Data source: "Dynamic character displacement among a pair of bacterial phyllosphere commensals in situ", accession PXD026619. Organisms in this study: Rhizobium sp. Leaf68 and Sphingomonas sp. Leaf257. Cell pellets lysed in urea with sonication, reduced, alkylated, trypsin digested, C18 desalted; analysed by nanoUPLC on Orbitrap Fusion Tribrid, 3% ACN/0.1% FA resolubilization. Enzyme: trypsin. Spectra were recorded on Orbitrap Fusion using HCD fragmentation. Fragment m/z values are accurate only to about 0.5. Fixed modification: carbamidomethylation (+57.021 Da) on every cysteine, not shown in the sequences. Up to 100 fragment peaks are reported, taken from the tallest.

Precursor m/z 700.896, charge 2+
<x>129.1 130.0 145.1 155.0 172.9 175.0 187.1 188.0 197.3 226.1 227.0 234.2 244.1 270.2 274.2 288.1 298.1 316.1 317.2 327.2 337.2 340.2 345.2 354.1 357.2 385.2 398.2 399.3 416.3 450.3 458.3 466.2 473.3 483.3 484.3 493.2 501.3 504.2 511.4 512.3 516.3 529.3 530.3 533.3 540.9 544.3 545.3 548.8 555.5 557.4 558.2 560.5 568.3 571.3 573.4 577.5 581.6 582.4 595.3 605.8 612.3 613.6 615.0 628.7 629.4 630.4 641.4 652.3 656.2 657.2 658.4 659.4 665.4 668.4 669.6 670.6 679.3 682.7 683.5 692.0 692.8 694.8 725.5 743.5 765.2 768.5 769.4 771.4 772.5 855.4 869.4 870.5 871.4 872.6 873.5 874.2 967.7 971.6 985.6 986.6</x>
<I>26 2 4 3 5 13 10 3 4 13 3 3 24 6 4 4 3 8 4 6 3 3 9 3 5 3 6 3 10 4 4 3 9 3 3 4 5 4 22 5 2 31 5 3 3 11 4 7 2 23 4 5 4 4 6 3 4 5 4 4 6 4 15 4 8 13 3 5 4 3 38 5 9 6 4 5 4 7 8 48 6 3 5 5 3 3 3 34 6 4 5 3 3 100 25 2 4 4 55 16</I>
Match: ATDKLTLNAQAVR
Est. probability: 99%
Modifications: none
Formula: C59H105N19O20
Share of listed intensity explained: 62%
Neutral mass: 1399.777 Da
Order taken from the database: none
Explained peaks: 145.1 (a2) | 155.0 (b2-H2O) | 175.0 (y1) | 270.2 (b3-H2O) | 274.2 (y2) | 288.1 (b3) | 345.2 (y3) | 398.2 (b4-H2O) | 416.3 (b4) | 473.3 (y4) | 511.4 (b5-H2O) | 529.3 (b5) | 530.3 (b5 isotope) | 544.3 (y5) | 545.3 (y5 isotope) | 557.4 (y10^2) | 615.0 (y11^2) | 630.4 (b6) | 641.4 (y6-NH3) | 658.4 (y6) | 659.4 (y6 isotope) | 665.4 (y12^2) | 692.0 (precursor-H2O^2) | 725.5 (b7-H2O) | 743.5 (b7) | 771.4 (y7) | 772.5 (y7 isotope) | 872.6 (y8) | 873.5 (y8 isotope) | 985.6 (y9) | 986.6 (y9 isotope)